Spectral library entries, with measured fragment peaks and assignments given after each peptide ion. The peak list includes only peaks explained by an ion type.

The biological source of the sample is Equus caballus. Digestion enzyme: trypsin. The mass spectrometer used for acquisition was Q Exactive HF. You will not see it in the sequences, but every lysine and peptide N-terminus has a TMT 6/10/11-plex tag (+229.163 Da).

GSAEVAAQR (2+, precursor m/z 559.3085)
[112.09, 9.1] (imm. R-NH3);
[158.09, 21.2] (y1-NH3);
[175.12, 100.0] (y1);
[230.17, 53.5] (whole tag);
[259.20, 3.5] (a1);
[286.15, 16.6] (y2-NH3);
[287.19, 6.7] (b1);
[346.23, 3.6] (a2);
[357.19, 8.6] (y3-NH3);
[445.26, 9.9] (b3);
[544.32, 14.8] (y5);
[546.31, 7.8] (a4);
[550.31, 12.2] (precursor-H2O^2+);
[574.30, 52.8] (b4);
[645.38, 8.1] (a5);
[673.37, 41.7] (b5);
[716.41, 4.9] (a6);
[744.41, 44.7] (b6);
[815.45, 21.1] (b7);
[831.43, 3.8] (y8);
[943.51, 4.7] (b8)
Chance of being right: 99%

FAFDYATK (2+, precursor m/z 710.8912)
[120.08, 17.3] (imm. F);
[136.08, 5.1] (imm. Y);
[230.17, 100.0] (whole tag);
[334.14, 2.1] (int(AFD));
[349.24, 14.0] (a1);
[376.28, 29.8] (y1);
[377.24, 23.8] (b1);
[420.28, 6.2] (a2);
[448.27, 17.2] (b2);
[477.32, 14.4] (y2);
[531.33, 2.0] (y3-NH3);
[548.36, 12.4] (y3);
[567.35, 3.3] (a3);
[595.34, 5.7] (b3);
[826.45, 7.9] (y5);
[845.44, 2.7] (a5);
[873.43, 11.2] (b5);
[944.47, 7.4] (b6);
[973.52, 7.9] (y6);
[1044.56, 8.6] (y7)
Chance of being right: 99%

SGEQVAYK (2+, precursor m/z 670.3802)
[136.08, 3.7] (imm. Y);
[230.17, 100.0] (whole tag);
[289.21, 7.8] (a1);
[317.20, 12.4] (b1);
[374.22, 5.2] (b2);
[376.28, 36.6] (y1);
[475.27, 9.0] (a3);
[503.27, 19.6] (b3);
[539.34, 23.3] (y2);
[603.33, 10.7] (a4);
[610.38, 31.4] (y3);
[631.32, 35.6] (b4);
[661.38, 7.4] (precursor-H2O^2+);
[661.87, 7.0] (precursor-NH3^2+);
[702.40, 14.1] (a5);
[709.44, 13.7] (y4);
[730.39, 24.9] (b5);
[773.44, 3.1] (a6);
[801.43, 26.7] (b6);
[820.48, 2.6] (y5-NH3);
[837.50, 7.3] (y5);
[964.49, 12.6] (b7);
[1023.57, 10.0] (y7)
Chance of being right: 99%

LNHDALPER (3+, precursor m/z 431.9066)
[110.07, 100.0] (imm. H);
[112.09, 4.5] (imm. R-NH3);
[158.09, 11.6] (y1-NH3);
[175.12, 67.6] (y1);
[199.11, 6.1] (int(PE-CO));
[227.10, 9.4] (int(PE));
[230.17, 64.4] (whole tag);
[253.09, 3.6] (int(HD));
[287.13, 3.6] (y2-NH3);
[289.17, 9.5] (b3-NH3^2+);
[297.68, 15.5] (b3^2+);
[304.16, 3.4] (y2);
[315.26, 5.6] (a1);
[343.25, 17.7] (b1);
[346.68, 9.6] (b4-NH3^2+);
[355.19, 45.7] (b4^2+);
[384.19, 23.2] (y3-NH3);
[390.71, 7.6] (b5^2+);
[401.21, 31.8] (y3);
[429.30, 8.0] (a2);
[457.30, 56.2] (b2);
[514.30, 9.5] (y4);
[585.33, 22.3] (y5);
[700.36, 12.3] (y6)
Chance of being right: 99%

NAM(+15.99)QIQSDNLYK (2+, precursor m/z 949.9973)
[230.17, 77.3] (whole tag);
[316.22, 23.0] (a1);
[344.21, 36.2] (b1);
[376.28, 47.9] (y1);
[387.25, 16.6] (a2);
[415.25, 30.4] (b2);
[498.29, 18.4] (b3-CH4SO);
[539.34, 33.1] (y2);
[562.29, 7.6] (b3);
[626.35, 31.6] (b4-CH4SO);
[652.42, 11.1] (y3);
[662.35, 4.3] (a4);
[690.34, 11.0] (b4);
[739.43, 19.3] (b5-CH4SO);
[766.47, 34.3] (y4);
[775.43, 4.2] (a5);
[803.43, 9.8] (b5);
[867.49, 13.5] (b6-CH4SO);
[881.49, 8.8] (y5);
[882.49, 9.8] (y5 iso1);
[918.01, 100.0] (precursor-CH4SO^2+);
[931.49, 3.9] (b6);
[941.50, 4.4] (precursor-NH3^2+);
[954.52, 3.3] (b7-CH4SO);
[968.52, 21.1] (y6);
[1069.55, 15.3] (b8-CH4SO);
[1078.57, 3.1] (y7-H2O);
[1079.56, 6.9] (y7-NH3);
[1096.58, 18.7] (y7);
[1133.55, 3.6] (b8);
[1183.59, 9.9] (b9-CH4SO);
[1209.67, 12.2] (y8);
[1296.68, 8.1] (b10-CH4SO);
[1320.70, 4.1] (y9-NH3);
[1337.72, 6.3] (y9);
[1420.76, 8.3] (y10-CH4SO);
[1459.74, 5.2] (b11-CH4SO);
[1491.80, 6.1] (y11-CH4SO)
Chance of being right: 99%

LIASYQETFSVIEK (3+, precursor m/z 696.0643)
[120.08, 56.4] (imm. F);
[136.08, 84.7] (imm. Y);
[159.11, 6.8] (int(SV-CO));
[187.11, 4.4] (int(SV));
[217.10, 9.2] (int(FS-H2O));
[230.17, 44.9] (whole tag);
[235.11, 5.0] (int(FS));
[258.11, 12.3] (int(QE));
[292.13, 12.9] (int(YQ));
[315.26, 5.8] (a1);
[343.25, 19.2] (b1);
[376.28, 70.9] (y1);
[456.34, 24.3] (b2);
[487.31, 10.8] (y2-H2O);
[505.32, 90.9] (y2);
[527.38, 35.2] (b3);
[596.40, 34.2] (b4-H2O);
[614.41, 89.3] (b4);
[618.40, 100.0] (y3);
[717.47, 27.1] (y4);
[749.48, 11.1] (a5);
[759.46, 18.9] (b5-H2O);
[777.47, 51.4] (b5);
[804.50, 36.9] (y5);
[877.53, 6.1] (a6);
[905.53, 43.6] (b6);
[951.57, 10.7] (y6);
[1006.58, 4.7] (a7);
[1034.57, 31.3] (b7);
[1117.61, 18.3] (b8-H2O);
[1135.62, 10.8] (b8);
[1351.71, 8.2] (b10-H2O)
Chance of being right: 99%